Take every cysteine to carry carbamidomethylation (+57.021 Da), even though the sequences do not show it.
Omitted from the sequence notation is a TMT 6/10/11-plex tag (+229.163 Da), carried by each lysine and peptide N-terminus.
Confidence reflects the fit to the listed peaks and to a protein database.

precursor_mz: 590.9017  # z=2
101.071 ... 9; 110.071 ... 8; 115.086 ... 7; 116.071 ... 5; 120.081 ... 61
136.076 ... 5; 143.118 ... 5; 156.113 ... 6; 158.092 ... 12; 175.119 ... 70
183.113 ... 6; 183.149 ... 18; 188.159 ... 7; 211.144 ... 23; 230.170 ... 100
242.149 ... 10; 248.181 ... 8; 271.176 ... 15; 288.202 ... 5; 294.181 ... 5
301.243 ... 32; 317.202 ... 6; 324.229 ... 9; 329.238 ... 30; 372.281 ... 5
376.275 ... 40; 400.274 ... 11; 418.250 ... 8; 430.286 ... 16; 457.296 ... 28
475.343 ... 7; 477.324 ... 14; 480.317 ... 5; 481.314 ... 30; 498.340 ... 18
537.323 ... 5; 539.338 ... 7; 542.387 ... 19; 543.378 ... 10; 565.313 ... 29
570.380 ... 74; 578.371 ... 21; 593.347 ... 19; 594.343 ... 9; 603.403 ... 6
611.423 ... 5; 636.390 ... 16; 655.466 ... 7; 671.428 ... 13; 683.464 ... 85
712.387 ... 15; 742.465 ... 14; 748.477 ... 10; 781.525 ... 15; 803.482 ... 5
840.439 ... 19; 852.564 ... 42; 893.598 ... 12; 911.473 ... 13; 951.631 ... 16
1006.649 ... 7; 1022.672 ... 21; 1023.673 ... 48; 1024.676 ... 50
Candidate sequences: {"VAGLLPLLR": "firm, 99%"}
Modified residues: only the fixed ones; Calculated monoisotopic mass: 1179.7906 Da; Mass error: -1.5 ppm; Matched intensity: 51%; Bond coverage: 7 of 8; Protein match: Stabilin-1 (STAB1, Q9NY15); Location: 1746-1754
Ion assignments: whole tag 230.17, b5 683.46, b4 570.38, y1 175.12, y8 852.56, a1 301.24, y4-NH3 481.31, b1 329.24, b3 457.30, a4 542.39, y4 498.34, y7 781.53, y2-NH3 271.18, y1-NH3 158.09, b7 893.60, b2 400.27, int. AGL 242.15, int. LLP 324.23, a5 655.47, y5 611.42, y2 288.20, a2 372.28

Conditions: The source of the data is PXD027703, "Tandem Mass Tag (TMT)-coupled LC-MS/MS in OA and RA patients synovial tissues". Sample: Homo sapiens. Experimental condition: run type: fraction series; material: synovial tissue; mixed groups: rheumatoid arthritis pools and osteoarthritis pools; extract: high pH reversed-phase peptide fraction. Proteolytic enzyme: trypsin. The spectra come from Q Exactive, and fragmentation was by HCD.